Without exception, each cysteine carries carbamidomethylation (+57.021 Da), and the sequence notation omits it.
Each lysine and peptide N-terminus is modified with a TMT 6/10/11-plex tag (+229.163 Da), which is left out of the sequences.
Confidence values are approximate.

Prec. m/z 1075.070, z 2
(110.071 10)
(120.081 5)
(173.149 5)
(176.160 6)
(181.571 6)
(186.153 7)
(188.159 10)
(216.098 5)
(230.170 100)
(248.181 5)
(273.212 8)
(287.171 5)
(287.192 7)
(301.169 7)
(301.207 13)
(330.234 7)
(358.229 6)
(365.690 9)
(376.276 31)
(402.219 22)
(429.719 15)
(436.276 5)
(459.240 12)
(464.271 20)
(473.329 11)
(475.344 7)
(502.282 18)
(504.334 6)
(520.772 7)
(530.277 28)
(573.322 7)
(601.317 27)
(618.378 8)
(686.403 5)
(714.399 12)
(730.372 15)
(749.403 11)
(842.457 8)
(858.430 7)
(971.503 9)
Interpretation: GDGAALQEMTSQINQK (secure, 99%)
Mods: only the fixed ones
Chemical formula: C84[13C]8H155N23[15N]2O31S
Calculated monoisotopic mass: 2148.1251 Da
Share of listed intensity explained: 59%
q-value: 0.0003
Protein match: Pre-rRNA-processing protein TSR2 homolog (Tsr2, Q8C8T8)
Residues the ladder does not order: M9-I13
Marked peaks: y1 at 376.276; y2 at 504.334; y3 at 618.378; b1 at 287.192; b2 at 402.219; b3 at 459.240; b4 at 530.277; b5 at 601.317; b6 at 714.399; b7 at 842.457; b8 at 971.503; a4 at 502.282; a5 at 573.322; a6 at 686.403; cleaved tag at 230.170

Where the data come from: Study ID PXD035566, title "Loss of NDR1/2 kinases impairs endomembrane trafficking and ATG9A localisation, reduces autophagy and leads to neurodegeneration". The sample under study is from Mus musculus. Conditions of this sample: strain: C57BL/6J background; material: hippocampus; time: postnatal day 20; extract: total proteome (phospho-enrichment flow-through), high-pH reversed-phase fraction; tmt mix: 5 control and 5 Ndr1/2 double knockout hippocampi; fraction: high-pH fraction 4. For digestion, trypsin was used. Data were collected with HCD fragmentation on Orbitrap Eclipse.